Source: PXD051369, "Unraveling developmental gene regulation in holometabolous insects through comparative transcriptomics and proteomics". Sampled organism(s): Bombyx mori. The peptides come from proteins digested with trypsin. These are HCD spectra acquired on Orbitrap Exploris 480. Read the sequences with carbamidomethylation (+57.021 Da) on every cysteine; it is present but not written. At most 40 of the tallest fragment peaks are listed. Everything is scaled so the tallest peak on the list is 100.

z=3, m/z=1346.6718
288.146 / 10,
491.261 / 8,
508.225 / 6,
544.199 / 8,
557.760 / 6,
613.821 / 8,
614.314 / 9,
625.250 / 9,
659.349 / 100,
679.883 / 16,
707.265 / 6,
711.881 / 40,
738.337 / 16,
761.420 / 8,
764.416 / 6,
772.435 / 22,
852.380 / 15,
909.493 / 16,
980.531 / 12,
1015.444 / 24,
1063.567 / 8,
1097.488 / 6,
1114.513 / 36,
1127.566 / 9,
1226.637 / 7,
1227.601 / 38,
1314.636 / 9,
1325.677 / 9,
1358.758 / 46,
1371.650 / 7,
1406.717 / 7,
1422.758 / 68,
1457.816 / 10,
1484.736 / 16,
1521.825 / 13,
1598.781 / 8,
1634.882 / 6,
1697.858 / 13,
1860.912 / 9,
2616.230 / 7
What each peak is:
y5+: 491.261
y7+: 659.349
y8+: 772.435
y9+: 909.493
y10+: 980.531
y11+: 1127.566
y12+: 1226.637
y12++: 613.821
y14+: 1422.758
y14++: 711.881
y15+: 1521.825
y15++: 761.420
b5+: 625.250
b6+: 738.337
b7+: 852.380
b8+: 1015.444
b8++: 508.225
b9+: 1114.513
b9++: 557.760
b10+: 1227.601
b11+: 1314.636
b12+: 1371.650
b13+: 1484.736
b14+: 1598.781
b15+: 1697.858
b16+: 1860.912
y11-CH4SO+: 1063.567
y14-CH4SO+: 1358.758
y14-CH4SO++: 679.883
b9-NH3+: 1097.488
Peptide call: HVCNNLNYVISGINVYNQDADIVPVVM[+15.9949]AHLPAGTSAR [0.99]
Molecular formula: C175H277N51O55S2
Calculated mass: 4036.9888 Da
Precursor mass error: +1.2 ppm
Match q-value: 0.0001
From protein: Egg-specific protein (693022, Q17219)
Residues: 413-449
Residues whose order the peaks leave open: H1-N5, N17-I22, P24-V25, P31-A32, G33-R37